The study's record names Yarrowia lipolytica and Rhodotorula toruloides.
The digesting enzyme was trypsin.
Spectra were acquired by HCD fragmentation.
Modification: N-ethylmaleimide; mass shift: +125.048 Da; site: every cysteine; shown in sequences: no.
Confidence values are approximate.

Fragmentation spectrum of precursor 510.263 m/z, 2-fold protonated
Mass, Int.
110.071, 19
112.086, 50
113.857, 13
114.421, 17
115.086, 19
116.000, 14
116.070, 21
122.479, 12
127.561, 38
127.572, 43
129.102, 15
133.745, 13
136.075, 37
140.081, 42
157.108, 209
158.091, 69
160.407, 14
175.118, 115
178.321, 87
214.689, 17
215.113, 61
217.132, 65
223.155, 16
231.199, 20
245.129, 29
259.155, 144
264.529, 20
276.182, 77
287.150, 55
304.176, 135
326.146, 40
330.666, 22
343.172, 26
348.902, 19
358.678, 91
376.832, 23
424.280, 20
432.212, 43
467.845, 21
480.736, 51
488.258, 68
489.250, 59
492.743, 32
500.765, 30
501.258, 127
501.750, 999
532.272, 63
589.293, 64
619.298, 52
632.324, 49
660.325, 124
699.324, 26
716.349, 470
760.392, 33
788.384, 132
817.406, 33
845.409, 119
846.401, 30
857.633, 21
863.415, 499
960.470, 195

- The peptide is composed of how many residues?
  Its length is 9 residues.

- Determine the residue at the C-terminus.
  R = arginine.

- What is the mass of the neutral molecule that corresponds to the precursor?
  The calculation (m/z − 1.00728) × 2 returns 1018.511 Da.

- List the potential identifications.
  1) RFPMGAQGR | 0.99

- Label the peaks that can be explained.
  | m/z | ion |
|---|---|
| 112.09 | immonium R-NH3 |
| 157.11 | y1-H2O |
| 158.09 | y1-NH3 |
| 175.12 | y1 |
| 215.11 | y2-NH3 |
| 217.13 | internal FP-CO |
| 245.13 | internal FP |
| 276.18 | a2 |
| 287.15 | b2-NH3 |
| 304.18 | b2 |
| 330.67 | b6 2+ |
| 343.17 | y3-NH3 |
| 358.68 | y7 2+ |
| 432.21 | y8 2+ |
| 488.26 | y5 |
| 501.26 | prec-H2O 2+ |
| 501.75 | prec-NH3 2+ |
| 532.27 | b4 |
| 589.29 | b5 |
| 619.30 | y6 |
| 660.33 | b6 |
| 699.32 | y7-NH3 |
| 716.35 | y7 |
| 760.39 | a7 |
| 788.38 | b7 |
| 817.41 | a8 |
| 845.41 | b8 |
| 846.40 | y8-NH3 |
| 863.42 | y8 |

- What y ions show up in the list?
  y1, y5, y6, y7 and y8.

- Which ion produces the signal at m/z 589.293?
  The peak at m/z 589.293 is the ion b5, which here means the first 5 residues (RFPMG), charge 1+.

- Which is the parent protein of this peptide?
  RHTO0S02e02938g1_1 (RHTO0S_02e02938g, A0A061AG47, Rhodotorula toruloides), residues 35 to 43 (other genes whose proteins hold it: 1).